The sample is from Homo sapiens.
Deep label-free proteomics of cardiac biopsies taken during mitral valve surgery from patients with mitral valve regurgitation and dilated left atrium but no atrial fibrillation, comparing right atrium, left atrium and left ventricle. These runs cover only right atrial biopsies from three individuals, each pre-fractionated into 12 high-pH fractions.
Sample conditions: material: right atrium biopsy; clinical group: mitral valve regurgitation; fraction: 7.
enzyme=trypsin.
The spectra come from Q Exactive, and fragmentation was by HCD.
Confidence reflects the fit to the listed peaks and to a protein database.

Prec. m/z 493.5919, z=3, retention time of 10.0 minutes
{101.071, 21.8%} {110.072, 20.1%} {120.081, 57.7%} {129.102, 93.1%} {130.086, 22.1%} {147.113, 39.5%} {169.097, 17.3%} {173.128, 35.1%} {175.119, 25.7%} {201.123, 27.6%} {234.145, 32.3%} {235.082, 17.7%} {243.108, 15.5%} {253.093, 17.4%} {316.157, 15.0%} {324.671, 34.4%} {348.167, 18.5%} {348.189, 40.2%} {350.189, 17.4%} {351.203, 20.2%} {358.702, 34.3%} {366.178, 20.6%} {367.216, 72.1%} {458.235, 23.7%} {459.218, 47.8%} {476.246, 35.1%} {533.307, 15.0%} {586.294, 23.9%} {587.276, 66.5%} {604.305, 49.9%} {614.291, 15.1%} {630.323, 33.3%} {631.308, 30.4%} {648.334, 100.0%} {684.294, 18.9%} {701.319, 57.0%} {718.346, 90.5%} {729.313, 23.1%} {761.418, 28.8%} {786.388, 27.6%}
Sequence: KKEFDINQQNSK, confident, 99%
Elemental formula: C63H103N19O22
Calculated monoisotopic mass: 1477.7525 Da
Matched intensity: 69%
Cleavages seen: 9 of 11
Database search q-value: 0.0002
Protein: Myosin-6 (MYH6, P13533)
Residues: 1084-1095
Organism: Homo sapiens
Order taken from the database: E3-F4
Assignments:
{101.071, 21.8%}(imm. Q) {110.072, 20.1%}(none) {120.081, 57.7%}(imm. F) {129.102, 93.1%}(b_2(2+)) {130.086, 22.1%}(y_1-NH3) {147.113, 39.5%}(y_1) {169.097, 17.3%}(none) {173.128, 35.1%}(none) {175.119, 25.7%}(none) {201.123, 27.6%}(none) {234.145, 32.3%}(y_2) {235.082, 17.7%}(none) {243.108, 15.5%}(internal NQ) {253.093, 17.4%}(none) {316.157, 15.0%}(b_5-NH3(2+)) {324.671, 34.4%}(b_5(2+)) {348.167, 18.5%}(none) {348.189, 40.2%}(y_3) {350.189, 17.4%}(none) {351.203, 20.2%}(none) {358.702, 34.3%}(none) {366.178, 20.6%}(none) {367.216, 72.1%}(none) {458.235, 23.7%}(y_4-H2O) {459.218, 47.8%}(y_4-NH3) {476.246, 35.1%}(y_4) {533.307, 15.0%}(b_4) {586.294, 23.9%}(y_5-H2O) {587.276, 66.5%}(y_5-NH3) {604.305, 49.9%}(y_5) {614.291, 15.1%}(none) {630.323, 33.3%}(b_5-H2O) {631.308, 30.4%}(b_5-NH3) {648.334, 100.0%}(b_5) {684.294, 18.9%}(none) {701.319, 57.0%}(y_6-NH3) {718.346, 90.5%}(y_6) {729.313, 23.1%}(none) {761.418, 28.8%}(b_6) {786.388, 27.6%}(none)